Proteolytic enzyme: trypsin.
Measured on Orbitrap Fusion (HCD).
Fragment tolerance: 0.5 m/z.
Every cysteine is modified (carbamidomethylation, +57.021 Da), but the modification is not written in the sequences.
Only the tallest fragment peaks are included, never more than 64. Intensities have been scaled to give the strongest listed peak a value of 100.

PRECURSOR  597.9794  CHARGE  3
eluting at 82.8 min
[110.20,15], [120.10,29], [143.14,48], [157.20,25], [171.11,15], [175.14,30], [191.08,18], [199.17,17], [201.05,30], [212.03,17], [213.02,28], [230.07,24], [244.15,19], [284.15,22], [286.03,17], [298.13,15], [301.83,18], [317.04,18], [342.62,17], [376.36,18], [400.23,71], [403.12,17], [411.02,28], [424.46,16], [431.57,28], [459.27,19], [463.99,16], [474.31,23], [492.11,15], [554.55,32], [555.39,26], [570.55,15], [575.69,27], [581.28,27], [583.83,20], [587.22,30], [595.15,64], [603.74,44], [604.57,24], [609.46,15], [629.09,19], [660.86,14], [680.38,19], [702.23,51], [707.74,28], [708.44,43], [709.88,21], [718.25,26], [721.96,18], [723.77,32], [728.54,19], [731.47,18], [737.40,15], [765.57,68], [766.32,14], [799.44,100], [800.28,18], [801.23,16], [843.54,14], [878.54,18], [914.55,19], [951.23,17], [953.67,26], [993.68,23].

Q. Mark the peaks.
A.
175.14 y(1)
474.31 y(3)
587.22 y(4)
702.23 y(5)
799.44 y(6)
400.23 y(6)++
914.55 y(7)
595.15 b(5)
298.13 b(5)++
765.57 b(7)
878.54 b(8)
603.74 b(11)++
708.44 b(6) or y(12)++
800.28 y(6) 13C

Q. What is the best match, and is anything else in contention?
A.
1. GRYSMIGLDPDLIWR [99%]

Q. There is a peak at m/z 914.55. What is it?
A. At m/z 914.55 the ion is y(7), which denotes the last 7 residues (DPDLIWR), charge 1+.